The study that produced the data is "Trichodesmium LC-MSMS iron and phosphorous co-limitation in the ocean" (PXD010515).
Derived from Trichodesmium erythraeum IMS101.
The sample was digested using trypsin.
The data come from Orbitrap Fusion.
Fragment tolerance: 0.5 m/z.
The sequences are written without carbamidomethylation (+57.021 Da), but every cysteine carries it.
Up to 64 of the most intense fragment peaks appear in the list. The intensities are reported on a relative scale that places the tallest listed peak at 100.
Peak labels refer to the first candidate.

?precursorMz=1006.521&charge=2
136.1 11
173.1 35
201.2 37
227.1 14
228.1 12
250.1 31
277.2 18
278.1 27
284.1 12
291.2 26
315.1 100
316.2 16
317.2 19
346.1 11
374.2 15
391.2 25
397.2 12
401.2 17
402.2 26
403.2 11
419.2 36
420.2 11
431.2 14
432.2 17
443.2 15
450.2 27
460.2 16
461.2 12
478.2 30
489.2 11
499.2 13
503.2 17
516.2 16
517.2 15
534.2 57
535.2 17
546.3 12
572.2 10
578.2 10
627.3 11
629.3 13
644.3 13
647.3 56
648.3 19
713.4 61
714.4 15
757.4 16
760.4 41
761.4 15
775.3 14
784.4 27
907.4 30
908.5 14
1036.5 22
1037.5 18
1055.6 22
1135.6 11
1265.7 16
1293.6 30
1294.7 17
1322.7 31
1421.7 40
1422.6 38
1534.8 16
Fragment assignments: 315.1 -> b3, 534.2 -> y5, 647.3 -> y6, 760.4 -> y7, 1421.7 -> y14, 1422.6 -> y14 M+1, 201.2 -> b2, 419.2 -> y4, 173.1 -> a2, 1293.6 -> y12, 478.2 -> b4, 907.4 -> y8, 450.2 -> a4, 291.2 -> y3, 402.2 -> y4-NH3, 1036.5 -> y9, 648.3 -> b6, 1037.5 -> y9 M+1, 401.2 -> y4-H2O, 535.2 -> y5 M+1, 1294.7 -> y12 M+1, 516.2 -> y5-H2O, 1534.8 -> y15, 460.2 -> b4-H2O, 761.4 -> y7 M+1, 908.5 -> y8 M+1, 629.3 -> y6-H2O, 136.1 -> Y immonium, 420.2 -> y4 M+1, 1135.6 -> y10
Plausible peptides: {"SINYLGAGTVEFLLDQSGK": "99%"}
Modifications: none | Molecular formula: C90H142N22O30 | Protein: Biotin carboxylase (Tery_3707, Q10YA8) | Residues: 266-284 | Precursor neutral mass: 2011.027 Da